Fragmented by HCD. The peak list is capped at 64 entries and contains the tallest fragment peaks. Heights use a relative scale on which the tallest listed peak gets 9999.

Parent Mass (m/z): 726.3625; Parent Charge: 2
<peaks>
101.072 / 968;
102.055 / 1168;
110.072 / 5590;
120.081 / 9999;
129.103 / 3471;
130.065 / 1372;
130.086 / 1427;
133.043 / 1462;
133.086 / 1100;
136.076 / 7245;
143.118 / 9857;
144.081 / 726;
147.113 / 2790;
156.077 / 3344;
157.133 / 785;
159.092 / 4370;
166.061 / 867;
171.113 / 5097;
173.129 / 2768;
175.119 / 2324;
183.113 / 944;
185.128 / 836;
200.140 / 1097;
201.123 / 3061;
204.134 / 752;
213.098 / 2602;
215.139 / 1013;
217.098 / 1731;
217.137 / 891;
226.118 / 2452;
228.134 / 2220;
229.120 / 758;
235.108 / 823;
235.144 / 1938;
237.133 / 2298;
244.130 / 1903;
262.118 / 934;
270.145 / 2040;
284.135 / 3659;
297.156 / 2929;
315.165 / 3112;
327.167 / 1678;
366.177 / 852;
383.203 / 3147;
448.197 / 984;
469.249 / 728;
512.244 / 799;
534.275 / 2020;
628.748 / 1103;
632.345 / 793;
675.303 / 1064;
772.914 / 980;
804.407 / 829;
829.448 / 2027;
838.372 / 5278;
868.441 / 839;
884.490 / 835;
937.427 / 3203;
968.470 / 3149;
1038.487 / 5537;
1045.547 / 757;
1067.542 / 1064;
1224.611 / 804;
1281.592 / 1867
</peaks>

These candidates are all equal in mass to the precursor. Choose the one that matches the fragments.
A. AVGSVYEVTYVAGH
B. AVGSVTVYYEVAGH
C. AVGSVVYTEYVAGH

Answer: B, AVGSVTVYYEVAGH. b and y ion matches: 10 for A, 13 for B and 11 for C.

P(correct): 0.99
Fragment matches:
  143.118 a2
  136.076 imm. Y
  110.072 imm. H
  1038.487 y9
  838.372 y7
  171.113 b2
  284.135 y3
  156.077 y1
  937.427 y8
  383.203 y4
  315.165 b4
  201.123 int. VT
  297.156 b4-H2O
  173.129 int. VT-CO
  213.098 y2
  226.118 int. VGS-H2O
  228.134 b3
  244.130 int. VGS
  1281.592 y12
  102.055 imm. E
  200.140 a3
  675.303 y6
  183.113 int. VT-H2O
  512.244 y5
  229.120 int. EV